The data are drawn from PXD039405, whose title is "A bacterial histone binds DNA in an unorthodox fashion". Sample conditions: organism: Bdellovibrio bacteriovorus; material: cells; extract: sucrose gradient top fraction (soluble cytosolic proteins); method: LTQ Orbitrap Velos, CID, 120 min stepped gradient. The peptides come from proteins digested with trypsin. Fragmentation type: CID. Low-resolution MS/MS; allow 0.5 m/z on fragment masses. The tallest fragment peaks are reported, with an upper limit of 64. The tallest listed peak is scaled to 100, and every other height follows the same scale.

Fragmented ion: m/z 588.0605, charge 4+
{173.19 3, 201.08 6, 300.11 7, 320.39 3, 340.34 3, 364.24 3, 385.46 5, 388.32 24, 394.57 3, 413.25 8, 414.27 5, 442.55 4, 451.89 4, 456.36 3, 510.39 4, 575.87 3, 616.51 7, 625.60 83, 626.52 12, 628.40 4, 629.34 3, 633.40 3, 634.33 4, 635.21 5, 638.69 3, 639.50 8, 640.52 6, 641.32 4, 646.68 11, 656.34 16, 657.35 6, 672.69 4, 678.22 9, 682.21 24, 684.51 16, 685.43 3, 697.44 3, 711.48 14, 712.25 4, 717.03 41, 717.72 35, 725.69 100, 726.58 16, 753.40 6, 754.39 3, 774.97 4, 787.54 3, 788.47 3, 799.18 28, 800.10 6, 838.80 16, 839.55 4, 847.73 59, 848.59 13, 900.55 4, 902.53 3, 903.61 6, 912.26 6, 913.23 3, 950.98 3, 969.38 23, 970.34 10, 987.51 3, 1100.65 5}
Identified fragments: 725.69: y12^2+ | 625.60: y10^2+ | 847.73: y14^2+ | 717.03: y18^3+ or y12-NH3^2+ | 799.18: y13^2+ | 682.21: y11^2+ | 969.38: y16^2+ or b9-H2O | 656.34: b6 | 838.80: b15^2+ or y14-H2O^2+ | 684.51: y17^3+ | 646.68: y16^3+ | 678.22: y17-H2O^3+ | 413.25: b4 | 300.11: b3 | 912.26: y15^2+ | 753.40: b7 | 201.08: b2 | 1100.65: b10 | 900.55: b8 | 987.51: b9 | 902.53: y7 | 787.54: y6 | 754.39: b7 isotope | 173.19: a2
Peptide call: AEVLNEPFSLVTFDIDHFKK - 99%
Molecular formula: C110H165N25O32
Calculated monoisotopic mass: 2348.2052 Da
Mass error: +3.3 ppm
Cleavages seen: 11 of 19
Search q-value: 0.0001
Protein match: diguanylate cyclase (B9G79_14755, A0A1Z3NB86)
Position in protein: 172-191
Neutral mass: 2348.213 Da
Residues the ladder does not order: A1-E2, V11-F13, I15-K20